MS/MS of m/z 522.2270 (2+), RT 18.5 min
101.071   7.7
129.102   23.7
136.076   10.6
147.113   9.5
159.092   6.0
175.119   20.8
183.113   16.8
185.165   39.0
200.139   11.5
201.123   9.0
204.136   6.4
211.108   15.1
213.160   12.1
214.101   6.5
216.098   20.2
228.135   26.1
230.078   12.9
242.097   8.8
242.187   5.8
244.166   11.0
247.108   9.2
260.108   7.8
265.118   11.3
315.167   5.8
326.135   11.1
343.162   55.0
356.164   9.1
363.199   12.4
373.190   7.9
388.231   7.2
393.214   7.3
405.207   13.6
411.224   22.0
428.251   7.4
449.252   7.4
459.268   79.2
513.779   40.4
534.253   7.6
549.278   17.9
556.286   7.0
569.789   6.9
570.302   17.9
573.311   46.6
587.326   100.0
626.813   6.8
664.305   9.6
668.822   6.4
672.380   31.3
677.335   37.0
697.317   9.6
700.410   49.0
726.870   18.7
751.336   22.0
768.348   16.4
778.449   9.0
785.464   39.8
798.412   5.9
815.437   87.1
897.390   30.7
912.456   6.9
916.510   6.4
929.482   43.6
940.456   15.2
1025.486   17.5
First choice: EYSDWSTR, probability 0.90
Mods: none
Elemental formula: C45H62N12O17
Monoisotopic mass: 1042.4356 Da
Matched intensity: 9%
Bonds covered: 5 of 7
Protein match: Bacterial membrane protein YfhO (Celly_2726, F0RAI0)
Order not shown by the fragments: E1-Y2, S6-T7
Peak annotations: 175.119 y1; 363.199 y3; 549.278 y4; 664.305 y5; 751.336 y6; 265.118 a2; 136.076 imm. Y; 159.092 imm. W
Probably co-isolated: IVTNLKEAYESNGK (3+, m/z 522.61): 147.113 y1; 204.136 y2; 213.160 b2; 405.207 y4; 428.251 b4; 534.253 y5; 697.317 y6; 768.348 y7; 897.390 y8; 1025.486 y9

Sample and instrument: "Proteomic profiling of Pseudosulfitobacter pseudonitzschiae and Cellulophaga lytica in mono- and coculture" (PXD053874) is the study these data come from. Organisms in this study: Cellulophaga lytica and Pseudosulfitobacter pseudonitzschiae. The sample: material: cells from agar colonies; medium: RMAR agar (1.2% agar). Protease: trypsin. These are HCD spectra acquired on Orbitrap Exploris 480.